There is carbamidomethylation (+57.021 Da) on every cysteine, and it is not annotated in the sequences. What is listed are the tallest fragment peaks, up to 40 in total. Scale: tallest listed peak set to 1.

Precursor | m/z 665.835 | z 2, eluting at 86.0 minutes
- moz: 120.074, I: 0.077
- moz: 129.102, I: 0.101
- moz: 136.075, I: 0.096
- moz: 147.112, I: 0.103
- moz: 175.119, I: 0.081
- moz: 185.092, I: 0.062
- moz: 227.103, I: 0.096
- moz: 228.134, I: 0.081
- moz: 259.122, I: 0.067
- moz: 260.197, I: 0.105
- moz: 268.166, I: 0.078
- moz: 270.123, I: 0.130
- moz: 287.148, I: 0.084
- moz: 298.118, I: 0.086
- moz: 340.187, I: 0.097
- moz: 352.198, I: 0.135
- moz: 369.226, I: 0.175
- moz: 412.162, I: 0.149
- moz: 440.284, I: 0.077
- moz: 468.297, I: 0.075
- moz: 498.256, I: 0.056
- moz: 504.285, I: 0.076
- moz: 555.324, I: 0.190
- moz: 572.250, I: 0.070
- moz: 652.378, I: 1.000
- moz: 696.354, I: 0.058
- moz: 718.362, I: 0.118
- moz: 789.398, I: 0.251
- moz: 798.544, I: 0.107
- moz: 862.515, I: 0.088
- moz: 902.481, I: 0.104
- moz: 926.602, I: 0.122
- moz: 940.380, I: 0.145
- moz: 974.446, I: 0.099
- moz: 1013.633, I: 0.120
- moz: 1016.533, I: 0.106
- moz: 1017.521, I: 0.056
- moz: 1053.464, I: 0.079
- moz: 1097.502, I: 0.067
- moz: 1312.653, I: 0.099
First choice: QWNLADDDLLK, 99%
Formula: C59H91N15O20
Intensity explained: 29%
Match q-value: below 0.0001
Precursor neutral mass: 1329.655 Da
Residues the ladder does not order: Q1-W2, D6-L9
Ion assignments:
m/z 147.112: y1
m/z 260.197: y2
m/z 718.362: y6
m/z 789.398: y7
m/z 902.481: y8
m/z 1016.533: y9
m/z 129.102: y1-H2O
m/z 298.118: b2-NH3
m/z 412.162: b3-NH3
m/z 940.380: b8-H2O
m/z 1053.464: b9-H2O
m/z 287.148: a2

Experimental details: Recorded for this sample: organism: Cuerna striata; material: spermatostyles (pooled from several males); extract: SDS-PAGE gel slice, in-gel tryptic digest; fraction: gel slice 3. Proteins were digested with trypsin. Note that the instrument was Orbitrap Fusion Lumos.